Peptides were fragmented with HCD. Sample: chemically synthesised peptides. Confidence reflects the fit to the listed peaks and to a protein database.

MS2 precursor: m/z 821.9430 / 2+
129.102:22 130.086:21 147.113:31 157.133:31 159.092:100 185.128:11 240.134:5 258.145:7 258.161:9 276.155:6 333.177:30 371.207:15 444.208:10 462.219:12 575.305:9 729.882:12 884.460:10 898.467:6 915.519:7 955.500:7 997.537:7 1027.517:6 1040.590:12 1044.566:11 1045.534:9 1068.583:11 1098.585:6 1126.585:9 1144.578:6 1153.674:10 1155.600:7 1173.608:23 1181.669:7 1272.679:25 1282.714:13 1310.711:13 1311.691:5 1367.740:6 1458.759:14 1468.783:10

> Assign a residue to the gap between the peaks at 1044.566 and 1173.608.
Observed difference: 129.042. Matching residue: glutamate (E). Residue mass: 129.043.

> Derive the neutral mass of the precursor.
Mass (neutral) 1641.871 Da, computed as (m/z − 1.00728) × 2.

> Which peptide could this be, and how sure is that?
  ALWVEERALLEGEK (prob. 99%)

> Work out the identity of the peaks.
y1	147.113
y2	276.155
y3	333.177
y4	462.219
y5	575.305
y8	915.519
y9	1044.566
y10	1173.608
y11	1272.679
y12	1458.759
y12(2+)	729.882
b2	185.128
b3	371.207
b7	884.460
b8	955.500
b9	1068.583
b10	1181.669
b11	1310.711
b12	1367.740
y1-H2O	129.102
y1-NH3	130.086
y2-H2O	258.145
y4-H2O	444.208
y10-H2O	1155.600
a2	157.133
a9	1040.590
a10	1153.674
a11	1282.714
imm(W)	159.092

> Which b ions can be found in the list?
b2, b3, b7, b8, b9, b10, b11 and b12.

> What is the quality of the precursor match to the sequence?
Computed m/z 821.9436, giving -0.7 ppm error.